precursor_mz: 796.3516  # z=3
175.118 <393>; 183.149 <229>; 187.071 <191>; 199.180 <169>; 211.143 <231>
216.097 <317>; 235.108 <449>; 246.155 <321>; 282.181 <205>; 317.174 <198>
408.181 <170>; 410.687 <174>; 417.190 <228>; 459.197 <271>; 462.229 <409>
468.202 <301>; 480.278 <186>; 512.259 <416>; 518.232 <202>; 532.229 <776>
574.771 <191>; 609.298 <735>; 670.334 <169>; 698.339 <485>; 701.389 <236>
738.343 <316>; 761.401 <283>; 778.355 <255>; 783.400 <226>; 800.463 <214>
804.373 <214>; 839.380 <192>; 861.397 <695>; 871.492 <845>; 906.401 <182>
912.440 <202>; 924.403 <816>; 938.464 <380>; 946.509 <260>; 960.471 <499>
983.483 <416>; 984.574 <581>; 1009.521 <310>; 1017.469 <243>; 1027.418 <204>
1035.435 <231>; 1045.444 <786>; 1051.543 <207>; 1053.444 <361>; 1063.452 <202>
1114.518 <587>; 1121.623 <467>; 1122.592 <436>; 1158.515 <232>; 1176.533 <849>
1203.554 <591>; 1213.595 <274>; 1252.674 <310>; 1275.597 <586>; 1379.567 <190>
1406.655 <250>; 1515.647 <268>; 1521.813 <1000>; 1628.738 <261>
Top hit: no peptide assigned

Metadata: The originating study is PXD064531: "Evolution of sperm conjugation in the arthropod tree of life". Sample details: organism: Cuerna striata; material: spermatostyles (pooled from several males); extract: SDS-PAGE gel slice, in-gel tryptic digest; fraction: gel slice 3. Proteins were proteolysed with trypsin. Acquired on Orbitrap Fusion Lumos.